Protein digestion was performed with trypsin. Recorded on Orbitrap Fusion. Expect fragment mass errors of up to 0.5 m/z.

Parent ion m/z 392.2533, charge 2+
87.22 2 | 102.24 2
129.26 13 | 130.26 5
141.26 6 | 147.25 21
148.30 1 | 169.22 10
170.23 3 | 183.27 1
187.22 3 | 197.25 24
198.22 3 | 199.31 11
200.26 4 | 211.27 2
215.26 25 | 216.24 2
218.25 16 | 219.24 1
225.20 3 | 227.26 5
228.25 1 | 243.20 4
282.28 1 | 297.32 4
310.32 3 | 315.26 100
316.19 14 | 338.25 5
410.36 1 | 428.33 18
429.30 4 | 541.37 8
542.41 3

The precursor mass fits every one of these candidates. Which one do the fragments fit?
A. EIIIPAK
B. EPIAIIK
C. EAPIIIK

Choice A, EIIIPAK. Matching the b and y ions to the spectrum gives 6 for A, 2 for B and 2 for C.

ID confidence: confident
Fragment assignments:
- 129.26: y1-H2O
- 147.25: y1
- 215.26: a2
- 218.25: y2
- 225.20: b2-H2O
- 243.20: b2
- 297.32: y3-H2O
- 315.26: y3
- 338.25: b3-H2O
- 428.33: y4
- 429.30: y4 isotope
- 541.37: y5
- 542.41: y5 isotope